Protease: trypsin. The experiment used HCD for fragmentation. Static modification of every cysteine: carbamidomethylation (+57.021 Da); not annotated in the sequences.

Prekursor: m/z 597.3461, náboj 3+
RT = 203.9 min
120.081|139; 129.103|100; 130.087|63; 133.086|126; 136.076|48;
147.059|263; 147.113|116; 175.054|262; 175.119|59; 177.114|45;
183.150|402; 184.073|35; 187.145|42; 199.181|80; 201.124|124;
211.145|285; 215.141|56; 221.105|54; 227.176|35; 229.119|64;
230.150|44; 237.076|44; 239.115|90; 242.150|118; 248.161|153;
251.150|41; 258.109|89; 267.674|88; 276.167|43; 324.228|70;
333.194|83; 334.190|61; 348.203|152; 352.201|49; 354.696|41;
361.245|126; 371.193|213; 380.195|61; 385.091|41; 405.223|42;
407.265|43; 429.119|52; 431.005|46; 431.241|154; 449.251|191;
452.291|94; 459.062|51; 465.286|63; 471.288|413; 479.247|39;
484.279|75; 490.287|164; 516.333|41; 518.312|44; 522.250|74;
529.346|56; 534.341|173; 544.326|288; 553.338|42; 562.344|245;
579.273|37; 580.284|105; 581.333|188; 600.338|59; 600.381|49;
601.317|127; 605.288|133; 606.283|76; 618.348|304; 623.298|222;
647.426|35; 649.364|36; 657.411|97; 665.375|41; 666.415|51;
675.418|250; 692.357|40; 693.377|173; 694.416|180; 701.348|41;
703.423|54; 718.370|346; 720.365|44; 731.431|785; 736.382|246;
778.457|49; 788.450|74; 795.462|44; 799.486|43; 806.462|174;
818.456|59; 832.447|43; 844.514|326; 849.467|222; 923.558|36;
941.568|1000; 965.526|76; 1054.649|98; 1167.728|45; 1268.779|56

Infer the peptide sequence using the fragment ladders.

With m/z 597.3461 and charge 3+, the precursor has a neutral mass of 1789.016 Da.

y series, read from the C-terminus, beginning at water plus a proton (19.018):
y1 147.113: +128.095 = K
y2 248.161: +101.048 = T
y3 361.245: +113.084 = L/I
y4 490.287: +129.042 = E
y5 618.348: +128.061 = Q
y6 731.431: +113.083 = L/I
y7 844.514: +113.083 = L/I
y8 941.568: +97.054 = P
y9 1054.649: +113.081 = L/I
y10 1167.728: +113.079 = L/I
y11 1268.779: +101.051 = T
From: last y ion; to: whole peptide (MH+); difference: 521.24 = an unresolved gap

From the N-terminus, the b series, with one proton (1.007) as its origin:
b ion 175.054: +174.047 = a gap consistent with S + S
b ion 522.250: +347.196 = an unresolved gap
b ion 623.298: +101.048 = T
b ion 736.382: +113.084 = L/I
b ion 849.467: +113.085 = L/I

Reading, N- to C-terminus: [174.047 Da][347.196 Da]TLLPLLQELTK (unresolved stretches are given as masses). L stands for leucine or isoleucine, which have the same mass.

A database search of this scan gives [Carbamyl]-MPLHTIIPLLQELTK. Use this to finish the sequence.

174.047: [Carbamyl]-M, 174.046 by calculation
347.196: PLH, 347.196 by calculation
Peptide mass: 1789.017 Da (calculated).

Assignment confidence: 0.99
Interpreted peaks: 147.113 -> y1; 248.161 -> y2; 361.245 -> y3; 490.287 -> y4; 618.348 -> y5; 731.431 -> y6; 844.514 -> y7; 941.568 -> y8; 471.288 -> y8²⁺; 1054.649 -> y9; 1167.728 -> y10; 1268.779 -> y11; 703.423 -> y12²⁺; 175.054 -> b1; 522.250 -> b4; 623.298 -> b5; 736.382 -> b6; 849.467 -> b7; 129.103 -> y1-H2O; 130.087 -> y1-NH3; 230.150 -> y2-H2O; 600.338 -> y5-H2O; 601.317 -> y5-NH3; 923.558 -> y8-H2O; 694.416 -> y12-H2O²⁺; 799.486 -> y14-H2O²⁺; 605.288 -> b5-H2O; 718.370 -> b6-H2O; 147.059 -> a1; 183.150 -> PL-CO internal; 187.145 -> TI-CO internal; 199.181 -> II-CO internal; 211.145 -> PL internal; 215.141 -> TI internal; 221.105 -> HT-H2O internal; 227.176 -> II internal; 239.115 -> HT internal; 242.150 -> LQ internal; 251.150 -> LH internal; 258.109 -> QE internal; 324.228 -> IIP internal; 334.190 -> LHT-H2O internal; 348.203 -> PLH internal; 352.201 -> LHT internal; 371.193 -> LQE internal; 449.251 -> PLHT internal; 452.291 -> PLLQ internal; 465.286 -> LHTI internal; 484.279 -> LLQE internal; 581.333 -> PLLQE internal; 675.418 -> PLHTII internal